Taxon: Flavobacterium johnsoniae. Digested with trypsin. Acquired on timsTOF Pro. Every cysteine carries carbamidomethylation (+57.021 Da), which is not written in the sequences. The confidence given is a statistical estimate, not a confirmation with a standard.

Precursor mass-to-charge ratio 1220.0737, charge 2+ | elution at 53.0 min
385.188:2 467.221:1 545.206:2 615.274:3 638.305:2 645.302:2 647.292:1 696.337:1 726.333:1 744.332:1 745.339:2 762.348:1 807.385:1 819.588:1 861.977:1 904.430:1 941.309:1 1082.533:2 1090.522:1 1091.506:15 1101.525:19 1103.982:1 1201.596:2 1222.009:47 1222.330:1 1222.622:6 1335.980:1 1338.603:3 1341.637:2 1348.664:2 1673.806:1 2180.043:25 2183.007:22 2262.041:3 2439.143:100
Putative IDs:
1. CVPGMVTEFAFVPTYTTAEYR: low
Neutral mass: 2438.133 Da
Fragment matches:
385.188 2 ?
467.221 1 y3+
545.206 2 ?
615.274 3 ?
638.305 2 ?
645.302 2 ?
647.292 1 ?
696.337 1 ?
726.333 1 ?
744.332 1 ?
745.339 2 b7+
762.348 1 ?
807.385 1 ?
819.588 1 ?
861.977 1 ?
904.430 1 ?
941.309 1 ?
1082.533 2 ?
1090.522 1 y19++
1091.506 15 ?
1101.525 19 y9+
1103.982 1 ?
1201.596 2 ?
1222.009 47 ?
1222.330 1 ?
1222.622 6 ?
1335.980 1 ?
1338.603 3 ?
1341.637 2 ?
1348.664 2 ?
1673.806 1 ?
2180.043 25 y19+
2183.007 22 ?
2262.041 3 ?
2439.143 100 p+